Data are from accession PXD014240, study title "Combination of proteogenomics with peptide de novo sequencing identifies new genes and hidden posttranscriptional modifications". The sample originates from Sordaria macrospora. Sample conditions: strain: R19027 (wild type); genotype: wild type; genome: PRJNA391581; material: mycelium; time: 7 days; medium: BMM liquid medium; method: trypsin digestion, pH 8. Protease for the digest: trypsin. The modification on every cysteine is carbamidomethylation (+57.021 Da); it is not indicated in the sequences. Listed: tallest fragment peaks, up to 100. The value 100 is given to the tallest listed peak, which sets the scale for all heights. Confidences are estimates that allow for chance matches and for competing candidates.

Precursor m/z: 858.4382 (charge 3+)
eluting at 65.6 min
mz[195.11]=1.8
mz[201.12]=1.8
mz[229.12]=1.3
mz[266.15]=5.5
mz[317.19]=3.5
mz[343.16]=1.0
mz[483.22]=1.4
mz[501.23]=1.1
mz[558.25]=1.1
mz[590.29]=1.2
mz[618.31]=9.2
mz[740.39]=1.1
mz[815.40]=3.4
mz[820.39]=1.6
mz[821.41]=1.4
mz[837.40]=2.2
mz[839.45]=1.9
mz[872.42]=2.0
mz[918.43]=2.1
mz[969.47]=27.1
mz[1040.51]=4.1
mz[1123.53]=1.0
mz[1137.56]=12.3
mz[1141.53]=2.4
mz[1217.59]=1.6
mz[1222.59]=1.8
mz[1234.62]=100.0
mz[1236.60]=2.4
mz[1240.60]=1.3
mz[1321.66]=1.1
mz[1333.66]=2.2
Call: DLNSAGPSIGTAGVVPPAPGPQASDAAR
Match probability: 0.99
PTMs: none
Chemical formula: C109H177N33O39
Monoisotopic mass: 2572.2881 Da
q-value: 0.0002
Order not fixed by the main ion series: D1-L2, S4-A5, P7-G13, P21-Q22, A23-D25, A26-R28
Explained peaks: internal-PP at 195.11; a2+ at 201.12; b2+ at 229.12; internal-PPA at 266.15; y3+ at 317.19; b3+ at 343.16; b5-H2O+ at 483.22; b5+ at 501.23; b6+ at 558.25; y6+ at 590.29; y8+ at 815.40; b9-H2O+ at 837.40; y9+ at 872.42; y10+ at 969.47; y11+ at 1040.51; b13-H2O+ at 1123.53; y12+ at 1137.56; b13+ at 1141.53; y13-NH3+ at 1217.59; b14-H2O+ at 1222.59; y13+ at 1234.62; b14+ at 1240.60; b15-H2O+ at 1321.66; y14+ at 1333.66